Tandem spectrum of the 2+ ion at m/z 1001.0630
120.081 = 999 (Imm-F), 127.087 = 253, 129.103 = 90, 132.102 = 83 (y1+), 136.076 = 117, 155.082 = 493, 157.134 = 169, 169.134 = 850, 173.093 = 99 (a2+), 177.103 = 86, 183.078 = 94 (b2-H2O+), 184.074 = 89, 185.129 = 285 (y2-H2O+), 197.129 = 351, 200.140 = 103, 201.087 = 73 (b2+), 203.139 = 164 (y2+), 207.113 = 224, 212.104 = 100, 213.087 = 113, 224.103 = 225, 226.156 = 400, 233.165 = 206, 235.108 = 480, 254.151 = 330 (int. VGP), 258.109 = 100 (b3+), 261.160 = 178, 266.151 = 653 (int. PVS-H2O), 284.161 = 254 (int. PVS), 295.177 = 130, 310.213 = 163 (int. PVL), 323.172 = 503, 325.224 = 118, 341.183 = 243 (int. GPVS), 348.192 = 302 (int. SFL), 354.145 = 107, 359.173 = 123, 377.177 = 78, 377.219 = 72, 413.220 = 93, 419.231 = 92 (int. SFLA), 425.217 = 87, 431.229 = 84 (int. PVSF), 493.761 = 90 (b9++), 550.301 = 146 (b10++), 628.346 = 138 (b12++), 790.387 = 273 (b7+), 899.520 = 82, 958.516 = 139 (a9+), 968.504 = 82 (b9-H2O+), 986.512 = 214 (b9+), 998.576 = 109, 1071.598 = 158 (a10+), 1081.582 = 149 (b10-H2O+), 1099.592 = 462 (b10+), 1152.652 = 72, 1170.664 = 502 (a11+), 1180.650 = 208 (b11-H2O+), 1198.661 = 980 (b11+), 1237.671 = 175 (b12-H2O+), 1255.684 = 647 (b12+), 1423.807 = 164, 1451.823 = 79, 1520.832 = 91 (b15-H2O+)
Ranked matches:
#1 EAGFQTRPVLVGPVSFLAL (near certain, 99%)
Modifications: none
Chemical formula: C94H149N23O25
Theoretical neutral mass: 2000.1095 Da
Matched intensity: 57%
Bonds covered: 9 of 18
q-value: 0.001
From protein: 5-methyltetrahydropteroyltriglutamate--homocysteine S-methyltransferase (met-8, Q1K5P6)
Position in protein: 151-169
Taxon: Neurospora crassa
Order not shown by the fragments: E1-A2, F4-R7, P8-V9, P13-L17

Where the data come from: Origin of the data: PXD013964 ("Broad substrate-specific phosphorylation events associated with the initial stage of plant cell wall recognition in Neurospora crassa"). organism=Neurospora crassa. Experimental condition: strain: FGSC 2489; genotype: wild type; medium: Vogel's salts, pre-grown on 2% sucrose; treatment: cellobiose; dose: 0.5%; time: 2 minute. The enzyme used for digestion was trypsin. Instrument | Q Exactive.